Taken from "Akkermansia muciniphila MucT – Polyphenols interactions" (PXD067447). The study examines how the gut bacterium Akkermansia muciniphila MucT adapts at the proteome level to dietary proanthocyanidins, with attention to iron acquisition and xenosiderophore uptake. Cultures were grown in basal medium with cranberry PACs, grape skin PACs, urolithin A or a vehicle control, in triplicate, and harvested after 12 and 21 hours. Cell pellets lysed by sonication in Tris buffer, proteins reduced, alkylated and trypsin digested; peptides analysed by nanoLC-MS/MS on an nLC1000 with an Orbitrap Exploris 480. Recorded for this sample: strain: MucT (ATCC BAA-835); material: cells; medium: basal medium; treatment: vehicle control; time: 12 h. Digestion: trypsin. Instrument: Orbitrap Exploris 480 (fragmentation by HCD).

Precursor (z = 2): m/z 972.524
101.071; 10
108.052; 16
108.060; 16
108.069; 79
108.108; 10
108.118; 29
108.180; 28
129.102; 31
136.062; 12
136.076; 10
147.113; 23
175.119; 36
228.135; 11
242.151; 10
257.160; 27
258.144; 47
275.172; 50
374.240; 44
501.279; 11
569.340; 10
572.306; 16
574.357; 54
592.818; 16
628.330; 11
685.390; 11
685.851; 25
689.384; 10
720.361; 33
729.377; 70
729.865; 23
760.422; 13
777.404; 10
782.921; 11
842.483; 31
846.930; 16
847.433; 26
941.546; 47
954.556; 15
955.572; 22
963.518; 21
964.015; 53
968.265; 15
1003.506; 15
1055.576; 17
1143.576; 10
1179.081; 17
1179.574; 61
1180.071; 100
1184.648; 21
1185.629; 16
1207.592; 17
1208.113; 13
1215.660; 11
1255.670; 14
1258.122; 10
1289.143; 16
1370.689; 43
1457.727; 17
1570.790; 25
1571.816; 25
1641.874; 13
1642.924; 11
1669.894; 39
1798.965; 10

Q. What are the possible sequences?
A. VASSRLDIVNEADSLVQK 99%

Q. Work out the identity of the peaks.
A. 147.113 y1 | 275.172 y2 | 374.240 y3 | 574.357 y5 | 689.384 y6 | 760.422 y7 | 1003.506 y9 | 1215.660 y11 | 258.144 b3 | 501.279 b5 | 842.483 b8 | 941.546 b9 | 1055.576 b10 | 592.818 b11^2 | 1255.670 b12 | 628.330 b12^2 | 1370.689 b13 | 685.851 b13^2 | 1457.727 b14 | 1669.894 b16 | 129.102 y1-H2O | 257.160 y2-H2O | 720.361 b14-H2O^2 | 777.404 b15-NH3^2 | 1641.874 a16 | 963.518 precursor-H2O^2 | 964.015 precursor-NH3^2 | 228.135 internal-VQ | 101.071 imm(Q)